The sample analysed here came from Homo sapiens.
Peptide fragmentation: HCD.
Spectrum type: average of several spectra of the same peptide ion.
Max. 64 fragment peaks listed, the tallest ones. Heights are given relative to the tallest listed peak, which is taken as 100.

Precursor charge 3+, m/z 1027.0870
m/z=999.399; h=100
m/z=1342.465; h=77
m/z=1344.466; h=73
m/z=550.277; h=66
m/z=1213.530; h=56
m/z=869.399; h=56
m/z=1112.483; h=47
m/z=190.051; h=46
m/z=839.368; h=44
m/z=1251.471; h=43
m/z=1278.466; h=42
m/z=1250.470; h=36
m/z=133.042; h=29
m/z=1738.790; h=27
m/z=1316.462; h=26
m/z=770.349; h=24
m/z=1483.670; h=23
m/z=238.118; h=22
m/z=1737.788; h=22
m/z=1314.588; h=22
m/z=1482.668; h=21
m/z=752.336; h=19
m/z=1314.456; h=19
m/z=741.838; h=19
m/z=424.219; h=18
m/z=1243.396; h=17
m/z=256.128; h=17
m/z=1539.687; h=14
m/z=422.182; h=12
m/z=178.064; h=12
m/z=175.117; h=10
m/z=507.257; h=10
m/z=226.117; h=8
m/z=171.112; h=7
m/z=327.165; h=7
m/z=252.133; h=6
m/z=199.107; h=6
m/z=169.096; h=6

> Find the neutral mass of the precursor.
3078.239 Da, from (m/z − 1.00728) × 3.

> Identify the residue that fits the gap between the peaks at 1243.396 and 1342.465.
For a gap of 99.069, the match is valine (V), with residue mass 99.068.

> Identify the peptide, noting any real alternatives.
[Acetyl]-M[Oxidation]DC[Carbamidomethyl]C[Carbamidomethyl]ASRGC[Carbamidomethyl]SVPTGPATTIC[Carbamidomethyl]SSDKSC[Carbamidomethyl]R
Confidence: confident
Alternative assignments: nothing close

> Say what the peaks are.
133.04 Imm-C(cam)
169.10 internal PA
171.11 internal PT-CO
175.12 y1
190.05 b1
199.11 internal PT
226.12 internal GPA
238.12 internal PTG-H2O
256.13 internal PTG
327.17 internal TGPA
422.18 y3
424.22 internal PTGPA
550.28 y4
741.84 y13^2
752.34 y6
770.35 y14^2
839.37 y7
869.40 y16^2
999.40 y8
1112.48 y9
1213.53 y10
1243.40 b10
1278.47 b11-CH4SO
1314.46 a11
1314.59 y11
1342.47 b11
1482.67 y13
1483.67 y13 13C
1539.69 y14
1737.79 y16
1738.79 y16 13C

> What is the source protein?
Keratin-associated protein 3-3 (KRTAP3-3, Q9BYR6), residues 1 to 27.